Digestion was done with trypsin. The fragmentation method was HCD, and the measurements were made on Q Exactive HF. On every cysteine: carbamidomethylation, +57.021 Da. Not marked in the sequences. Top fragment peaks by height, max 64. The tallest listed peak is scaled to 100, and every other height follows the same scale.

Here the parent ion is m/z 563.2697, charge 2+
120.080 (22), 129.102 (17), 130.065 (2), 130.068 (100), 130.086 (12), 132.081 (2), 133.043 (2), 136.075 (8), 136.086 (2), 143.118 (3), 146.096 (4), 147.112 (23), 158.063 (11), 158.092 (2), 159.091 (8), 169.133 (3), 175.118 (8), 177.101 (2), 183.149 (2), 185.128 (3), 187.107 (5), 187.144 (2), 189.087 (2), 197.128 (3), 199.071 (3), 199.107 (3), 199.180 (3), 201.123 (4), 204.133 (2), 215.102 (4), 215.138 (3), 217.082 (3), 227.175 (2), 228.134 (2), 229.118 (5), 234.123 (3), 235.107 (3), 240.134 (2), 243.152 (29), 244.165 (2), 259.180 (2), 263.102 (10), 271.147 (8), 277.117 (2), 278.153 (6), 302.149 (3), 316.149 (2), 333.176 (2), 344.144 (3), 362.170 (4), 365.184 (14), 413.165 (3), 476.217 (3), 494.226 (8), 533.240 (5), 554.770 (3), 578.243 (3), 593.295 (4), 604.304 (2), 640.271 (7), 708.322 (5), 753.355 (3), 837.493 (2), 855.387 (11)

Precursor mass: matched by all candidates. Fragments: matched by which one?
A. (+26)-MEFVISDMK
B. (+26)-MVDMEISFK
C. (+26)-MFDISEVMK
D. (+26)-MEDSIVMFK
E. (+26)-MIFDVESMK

Choice E ((+26)-MIFDVESMK).

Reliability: 0.90
Fragment ions: immonium F 120.080, y(1)-H2O 129.102, a(1) 130.068, y(1)-NH3 130.086, y(1) 147.112, b(1) 158.063, int(DV-CO) 187.107, int(ES-CO) 189.087, int(ES-H2O) 199.071, int(VE-CO) 201.123, int(DV) 215.102, int(ES) 217.082, int(VE) 229.118, int(FD-CO) 235.107, a(2) 243.152, int(FD) 263.102, b(2) 271.147, y(2) 278.153, int(VES) 316.149, int(DVE) 344.144, int(FDV) 362.170, y(3) 365.184, y(4)-H2O 476.217, y(4) 494.226, b(4) 533.240, y(5) 593.295, y(6) 708.322, y(7) 855.387